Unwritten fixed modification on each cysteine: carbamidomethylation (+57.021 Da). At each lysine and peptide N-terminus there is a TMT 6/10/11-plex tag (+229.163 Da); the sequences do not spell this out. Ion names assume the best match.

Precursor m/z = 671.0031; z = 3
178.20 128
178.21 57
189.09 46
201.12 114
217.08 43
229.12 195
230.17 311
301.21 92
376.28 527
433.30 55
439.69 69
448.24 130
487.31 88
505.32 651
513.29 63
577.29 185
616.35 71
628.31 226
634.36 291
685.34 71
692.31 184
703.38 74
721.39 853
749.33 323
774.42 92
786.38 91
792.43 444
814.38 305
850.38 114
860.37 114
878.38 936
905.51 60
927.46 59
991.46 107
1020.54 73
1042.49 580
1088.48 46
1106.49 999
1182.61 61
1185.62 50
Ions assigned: [(376.28, "y_1+"), (505.32, "y_2+"), (634.36, "y_3+"), (721.39, "y_4+"), (792.43, "y_5+"), (905.51, "y_6+"), (1020.54, "y_7+"), (301.21, "b_1+"), (448.24, "b_2+"), (577.29, "b_3+"), (692.31, "b_4+"), (749.33, "b_5+"), (878.38, "b_6+"), (991.46, "b_7+"), (1106.49, "b_8+"), (487.31, "y_2-H2O+"), (616.35, "y_3-H2O+"), (703.38, "y_4-H2O+"), (774.42, "y_5-H2O+"), (513.29, "b_3-CH4SO+"), (628.31, "b_4-CH4SO+"), (685.34, "b_5-CH4SO+"), (814.38, "b_6-CH4SO+"), (860.37, "b_6-H2O+"), (927.46, "b_7-CH4SO+"), (1042.49, "b_8-CH4SO+"), (1088.48, "b_8-H2O+"), (850.38, "a_6+"), (189.09, "int(SE-CO)"), (201.12, "int(ID-CO)"), (217.08, "int(SE)"), (229.12, "int(ID)"), (230.17, "cleaved tag")]
Possible peptides:
- AM[+15.9949]EN[+0.9840]GEIDLASEEK (99%)
Modifications: oxidation on M2 and deamidation on N4
Matched intensity: 94%
Bonds covered: 13 of 13
Measured neutral mass: 2009.987 Da

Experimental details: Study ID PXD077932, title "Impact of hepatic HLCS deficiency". Organism: Mus musculus. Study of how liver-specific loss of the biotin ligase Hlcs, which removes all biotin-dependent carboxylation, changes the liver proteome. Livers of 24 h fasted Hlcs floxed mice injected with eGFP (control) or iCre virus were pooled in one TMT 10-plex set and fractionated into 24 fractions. Recorded for this sample: run type: fraction series; material: liver; genotype: Hlcs floxed; time: 24 h fasted; tmt mix: eGFP-injected control and iCre-injected Hlcs liver knockout; fraction: 5. Proteolytic enzyme: trypsin. Instrument used: Orbitrap Fusion Lumos. Fragmentation used: HCD.